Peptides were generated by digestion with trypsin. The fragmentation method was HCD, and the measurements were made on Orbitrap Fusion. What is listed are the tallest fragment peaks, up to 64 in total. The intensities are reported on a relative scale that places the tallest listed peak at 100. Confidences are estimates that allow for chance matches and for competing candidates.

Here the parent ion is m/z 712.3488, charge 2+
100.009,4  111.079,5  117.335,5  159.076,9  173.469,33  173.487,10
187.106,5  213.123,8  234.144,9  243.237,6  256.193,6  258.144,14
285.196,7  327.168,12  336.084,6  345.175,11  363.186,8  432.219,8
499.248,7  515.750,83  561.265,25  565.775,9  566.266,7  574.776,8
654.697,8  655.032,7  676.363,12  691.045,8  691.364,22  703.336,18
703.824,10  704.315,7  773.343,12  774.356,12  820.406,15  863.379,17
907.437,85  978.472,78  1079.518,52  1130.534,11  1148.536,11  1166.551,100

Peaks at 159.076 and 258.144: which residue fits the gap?
The difference is 99.068, which corresponds to valine (V), residue mass 99.068.

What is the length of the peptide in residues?
14 amino acid residues.

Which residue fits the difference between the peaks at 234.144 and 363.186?
The match is glutamate (E): gap 129.042, residue mass 129.043.

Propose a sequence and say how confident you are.
1. TGVSTASENTIESK	0.99

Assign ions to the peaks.
y(2) (234.144) | y(3) (363.186) | y(6) (691.364) | y(7) (820.406) | y(8) (907.437) | y(9) (978.472) | y(10) (1079.518) | y(11) (1166.551) | b(2) (159.076) | b(3) (258.144) | b(4) (345.175) | y(11)-H2O (1148.536) | y(11)-H2O 2+ (574.776) | b(4)-H2O (327.168) | b(6)-H2O (499.248) | p-H2O 2+ (703.336) | internal VS (187.106)